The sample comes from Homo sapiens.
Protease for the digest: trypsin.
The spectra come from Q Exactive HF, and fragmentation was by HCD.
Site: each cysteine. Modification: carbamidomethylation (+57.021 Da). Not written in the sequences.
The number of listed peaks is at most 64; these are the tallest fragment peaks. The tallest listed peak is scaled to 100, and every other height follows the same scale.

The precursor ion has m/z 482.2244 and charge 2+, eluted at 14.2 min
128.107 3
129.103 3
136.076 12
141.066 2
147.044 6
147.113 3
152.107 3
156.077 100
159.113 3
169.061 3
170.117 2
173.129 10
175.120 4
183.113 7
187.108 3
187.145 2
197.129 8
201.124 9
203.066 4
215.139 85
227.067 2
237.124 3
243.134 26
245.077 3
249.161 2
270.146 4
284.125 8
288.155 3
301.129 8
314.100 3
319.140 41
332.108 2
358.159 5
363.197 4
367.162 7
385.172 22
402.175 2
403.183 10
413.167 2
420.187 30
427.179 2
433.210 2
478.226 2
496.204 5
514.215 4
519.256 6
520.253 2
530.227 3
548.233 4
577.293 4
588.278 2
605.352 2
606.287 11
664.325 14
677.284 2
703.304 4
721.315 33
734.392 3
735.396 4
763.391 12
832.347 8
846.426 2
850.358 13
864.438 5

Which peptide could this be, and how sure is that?
LEDSVTYH
Estimated confidence: 99%

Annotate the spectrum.
156.08 is y1+; 319.14 is y2+; 420.19 is y3+; 519.26 is y4+; 606.29 is y5+; 721.32 is y6+; 850.36 is y7+; 243.13 is b2+; 358.16 is b3+; 301.13 is y2-H2O+; 402.18 is y3-H2O+; 588.28 is y5-H2O+; 703.30 is y6-H2O+; 832.35 is y7-H2O+; 427.18 is b4-H2O+; 215.14 is a2+; 159.11 is internal-SV-CO; 173.13 is internal-VT-CO; 183.11 is internal-VT-H2O; 187.11 is internal-SV; 201.12 is internal-VT; 203.07 is internal-DS; 227.07 is internal-ED-H2O; 245.08 is internal-ED; 270.15 is internal-SVT-H2O; 288.16 is internal-SVT; 314.10 is internal-EDS-H2O; 332.11 is internal-EDS; 403.18 is internal-DSVT; 136.08 is immonium Y